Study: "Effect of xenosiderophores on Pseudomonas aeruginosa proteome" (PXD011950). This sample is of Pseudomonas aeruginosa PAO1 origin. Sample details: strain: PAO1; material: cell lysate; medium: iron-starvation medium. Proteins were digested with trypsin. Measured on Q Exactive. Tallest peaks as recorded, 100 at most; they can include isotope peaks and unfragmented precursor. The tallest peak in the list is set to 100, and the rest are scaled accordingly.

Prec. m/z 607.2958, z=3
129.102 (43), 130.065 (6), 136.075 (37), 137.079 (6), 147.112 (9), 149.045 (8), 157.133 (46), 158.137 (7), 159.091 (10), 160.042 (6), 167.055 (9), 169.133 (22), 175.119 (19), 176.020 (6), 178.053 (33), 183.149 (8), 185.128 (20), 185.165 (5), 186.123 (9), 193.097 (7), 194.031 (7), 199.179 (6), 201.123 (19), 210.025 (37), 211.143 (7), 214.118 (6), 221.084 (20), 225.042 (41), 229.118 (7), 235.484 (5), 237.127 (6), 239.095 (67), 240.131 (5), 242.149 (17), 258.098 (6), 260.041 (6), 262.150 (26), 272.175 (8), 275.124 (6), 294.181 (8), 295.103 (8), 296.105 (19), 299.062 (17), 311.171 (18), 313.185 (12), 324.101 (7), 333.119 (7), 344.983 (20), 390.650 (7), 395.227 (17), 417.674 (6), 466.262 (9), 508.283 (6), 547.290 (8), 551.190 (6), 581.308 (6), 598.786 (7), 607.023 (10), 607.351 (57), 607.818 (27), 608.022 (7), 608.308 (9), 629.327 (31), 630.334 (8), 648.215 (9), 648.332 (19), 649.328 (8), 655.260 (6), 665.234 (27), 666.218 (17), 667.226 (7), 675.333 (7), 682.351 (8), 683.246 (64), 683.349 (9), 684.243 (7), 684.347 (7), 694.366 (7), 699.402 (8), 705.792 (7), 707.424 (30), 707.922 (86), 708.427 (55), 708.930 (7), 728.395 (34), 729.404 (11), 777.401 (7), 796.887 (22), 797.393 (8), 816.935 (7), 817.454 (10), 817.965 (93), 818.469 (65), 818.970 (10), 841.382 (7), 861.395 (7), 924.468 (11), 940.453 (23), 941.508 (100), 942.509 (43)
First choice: C[Carbamidomethyl]YGSTNPVNVVYATFK 99%
PTMs: carbamidomethylation on C1; Molecular formula: C82H122N20O25S; Precursor error: +2.5 ppm; Share of listed intensity explained: 29%; Cleavages seen: 9 of 15; Organism: Pseudomonas aeruginosa; Measured neutral mass: 1818.866 Da; Residues whose order the peaks leave open: C1-Y2, G3-N6, P7-V8, N9-V10
Fragment assignments: y1-H2O 129.102 | imm Y 136.075 | imm Y iso1 137.079 | y1 147.112 | y2 294.181 | a2 296.105 | internal-NPV 311.171 | internal-VNV 313.185 | b2 324.101 | y3 395.227 | y4 466.262 | b5-H2O 551.190 | y5 629.327 | y5 iso1 630.334 | b6-H2O 665.234 | b6-NH3 666.218 | b6-NH3 iso1 667.226 | b6 683.246 | y6 728.395 | y6 iso1 729.404 | y8 941.508 | y8 iso1 942.509